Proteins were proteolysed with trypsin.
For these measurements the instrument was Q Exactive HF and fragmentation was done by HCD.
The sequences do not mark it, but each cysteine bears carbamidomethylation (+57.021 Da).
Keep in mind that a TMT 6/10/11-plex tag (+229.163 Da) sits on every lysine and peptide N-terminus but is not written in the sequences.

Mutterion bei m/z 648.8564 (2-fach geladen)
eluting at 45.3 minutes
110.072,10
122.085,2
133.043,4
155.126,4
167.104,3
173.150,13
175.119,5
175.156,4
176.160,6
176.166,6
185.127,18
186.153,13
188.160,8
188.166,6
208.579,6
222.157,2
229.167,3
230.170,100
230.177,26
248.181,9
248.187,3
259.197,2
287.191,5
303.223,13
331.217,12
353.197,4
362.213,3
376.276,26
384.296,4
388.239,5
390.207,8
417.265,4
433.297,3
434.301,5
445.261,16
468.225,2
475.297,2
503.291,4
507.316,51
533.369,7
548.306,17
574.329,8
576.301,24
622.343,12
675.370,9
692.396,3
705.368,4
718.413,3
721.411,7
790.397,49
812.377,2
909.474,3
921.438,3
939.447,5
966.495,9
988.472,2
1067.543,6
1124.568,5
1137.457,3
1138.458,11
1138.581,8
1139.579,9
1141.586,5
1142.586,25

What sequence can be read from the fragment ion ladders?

Precursor neutral mass is 1295.698 Da (m/z 648.8564, charge state 2+).

y fragments, read from the C-terminus, starting with one water and one proton (19.018):
y1 376.276: +357.258 = K(+229.16)
y2 507.316: +131.040 = M
y3 622.343: +115.027 = D
y4 721.411: +99.068 = V
y6 909.474: +188.063 = a gap, perhaps G + M, or S + T
y7 966.495: +57.021 = G
End of the y ladder to MH+: 330.21 = T with the terminal +229.16

The b ladder begins at 1.007 (a proton) and is read from the N-terminus:
b1 331.217: +330.210 = T with the terminal +229.16
b2 388.239: +57.022 = G
b3 445.261: +57.022 = G
b4 576.301: +131.040 = M
b5 675.370: +99.069 = V
b6 790.397: +115.027 = D
b7 921.438: +131.041 = M
From the final b ion to the full peptide (MH+, water subtracted): 357.26 = K(+229.16)

The matching sequence is TGGMVDMK, which has a calculated mass of 1295.698 Da.

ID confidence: 99%
Identified fragments: intact tag (230.170), a1 (303.223), b1 (331.217), y1 (376.276), b2 (388.239), a3 (417.265), b3 (445.261), y2 (507.316), a4 (548.306), b4 (576.301), y3 (622.343), b5 (675.370), y4 (721.411), b6 (790.397), y6 (909.474), b7 (921.438), y7 (966.495)